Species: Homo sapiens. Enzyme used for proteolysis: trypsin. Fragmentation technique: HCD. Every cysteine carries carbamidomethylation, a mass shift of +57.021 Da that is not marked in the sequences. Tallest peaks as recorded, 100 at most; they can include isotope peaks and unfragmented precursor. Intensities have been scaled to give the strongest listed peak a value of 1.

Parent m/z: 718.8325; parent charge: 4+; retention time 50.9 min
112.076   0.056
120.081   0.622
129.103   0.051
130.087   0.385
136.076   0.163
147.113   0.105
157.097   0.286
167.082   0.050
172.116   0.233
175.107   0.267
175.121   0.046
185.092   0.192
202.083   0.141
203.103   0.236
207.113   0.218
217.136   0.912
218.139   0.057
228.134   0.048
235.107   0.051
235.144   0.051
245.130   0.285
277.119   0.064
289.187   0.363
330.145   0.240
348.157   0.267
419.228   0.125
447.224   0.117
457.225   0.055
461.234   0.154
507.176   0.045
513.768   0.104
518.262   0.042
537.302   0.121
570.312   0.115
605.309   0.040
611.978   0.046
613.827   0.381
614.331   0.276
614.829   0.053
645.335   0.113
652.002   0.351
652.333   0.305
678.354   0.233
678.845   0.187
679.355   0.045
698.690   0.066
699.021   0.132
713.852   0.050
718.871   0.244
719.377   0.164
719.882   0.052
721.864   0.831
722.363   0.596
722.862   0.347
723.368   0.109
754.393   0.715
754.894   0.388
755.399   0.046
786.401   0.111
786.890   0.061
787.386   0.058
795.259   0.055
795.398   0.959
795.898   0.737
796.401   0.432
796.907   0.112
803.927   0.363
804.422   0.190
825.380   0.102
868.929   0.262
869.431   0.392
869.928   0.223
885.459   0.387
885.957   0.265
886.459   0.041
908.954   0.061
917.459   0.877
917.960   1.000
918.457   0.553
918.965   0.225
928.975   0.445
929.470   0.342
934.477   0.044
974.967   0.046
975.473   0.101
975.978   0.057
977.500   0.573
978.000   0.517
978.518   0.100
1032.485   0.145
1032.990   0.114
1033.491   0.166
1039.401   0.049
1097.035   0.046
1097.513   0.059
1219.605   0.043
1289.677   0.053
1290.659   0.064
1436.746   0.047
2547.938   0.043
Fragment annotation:
m/z 175.12: y1
m/z 457.23: y7^2+
m/z 513.77: y8^2+
m/z 570.31: y9^2+
m/z 613.83: y10^2+
m/z 678.35: y11^2+
m/z 721.86: y12^2+
m/z 795.40: y13^2+
m/z 868.93: y14^2+
m/z 917.46: y15^2+
m/z 611.98: y15^3+
m/z 974.97: y16^2+
m/z 1032.49: y17^2+
m/z 245.13: b2
m/z 1039.40: b9
m/z 825.38: y6-NH3
m/z 605.31: y10-NH3^2+
m/z 786.40: y13-H2O^2+
m/z 786.89: y13-NH3^2+
m/z 908.95: y15-NH3^2+
m/z 217.14: a2
m/z 202.08: int NS
m/z 207.11: int SF-CO
m/z 228.13: int LN
m/z 235.11: int SF
m/z 277.12: int FE
m/z 507.18: int FEDD
m/z 120.08: F immonium
m/z 218.14: a2 isotope
m/z 614.33: y10^2+ isotope
m/z 614.83: y10^2+ 2nd isotope
m/z 722.36: y12^2+ isotope
m/z 722.86: y12^2+ 2nd isotope
m/z 723.37: y12^2+ 3rd isotope
m/z 787.39: y13-NH3^2+ isotope
m/z 795.90: y13^2+ isotope
m/z 796.40: y13^2+ 2nd isotope
m/z 796.91: y13^2+ 3rd isotope
m/z 869.43: y14^2+ isotope
m/z 869.93: y14^2+ 2nd isotope
m/z 917.96: y15^2+ isotope
m/z 918.46: y15^2+ 2nd isotope
m/z 918.97: y15^2+ 3rd isotope
m/z 975.47: y16^2+ isotope
m/z 975.98: y16^2+ 2nd isotope
m/z 1032.99: y17^2+ isotope
m/z 1033.49: y17^2+ 2nd isotope
Likeliest peptide: MLNSSFEDDPFFSESILAHRENMR (0.99)
PTMs: none
Chemical formula: C124H186N34O41S2
Error: +1.8 ppm
Explained intensity: 55%
Bonds covered: 13 of 23
Organism: Homo sapiens